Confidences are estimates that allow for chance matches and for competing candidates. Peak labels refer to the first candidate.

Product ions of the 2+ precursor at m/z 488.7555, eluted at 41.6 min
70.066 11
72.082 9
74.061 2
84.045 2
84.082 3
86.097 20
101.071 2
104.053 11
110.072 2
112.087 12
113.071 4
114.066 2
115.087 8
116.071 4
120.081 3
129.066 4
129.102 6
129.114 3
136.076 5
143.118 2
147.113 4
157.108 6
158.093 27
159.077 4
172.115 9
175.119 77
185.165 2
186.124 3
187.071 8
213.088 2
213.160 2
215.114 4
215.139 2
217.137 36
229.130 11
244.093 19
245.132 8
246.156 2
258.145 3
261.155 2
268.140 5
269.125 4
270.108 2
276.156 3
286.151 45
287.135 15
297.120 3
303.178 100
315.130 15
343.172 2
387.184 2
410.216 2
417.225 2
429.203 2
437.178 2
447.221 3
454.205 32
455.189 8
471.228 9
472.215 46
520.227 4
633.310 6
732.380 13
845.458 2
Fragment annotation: 72.082 is imm. V, 84.045 is imm. E-H2O, 84.082 is imm. K-NH3, 86.097 is imm. L/I, 104.053 is imm. M, 129.102 is y1-H2O, 147.113 is y1, 217.137 is a2, 245.132 is b2, 258.145 is y2-H2O, 276.156 is y2, 387.184 is y3-H2O, 520.227 is y4, 633.310 is y5, 732.380 is y6, 845.458 is y7
Call: MIVLDEEK
How sure: firm
Other candidates: nothing close
PTMs: none | Elemental formula: C42H73N9O15S | Monoisotopic mass: 975.4947 Da | Error: +1.8 ppm | Intensity explained: 19% | Bonds covered: 6 of 7 | Source protein: Uncharacterized protein (Pden_5134, A1BCF0) | Observed mass: 975.496 Da | Residues whose order the peaks leave open: D5-E6

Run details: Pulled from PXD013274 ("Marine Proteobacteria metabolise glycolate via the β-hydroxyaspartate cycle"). Species of origin: Paracoccus denitrificans PD1222. The study asks how marine Proteobacteria assimilate glyoxylate derived from glycolate, and proposes the β-hydroxyaspartate cycle. The proteome of Paracoccus denitrificans grown on glycolate was compared with growth on succinate, with four replicate cultures per carbon source. The sample: strain: PD1222; material: cells; time: mid-exponential phase; extract: SDS lysate, tryptic peptides (SP3). The digest was prepared with trypsin. Instrument | Q Exactive.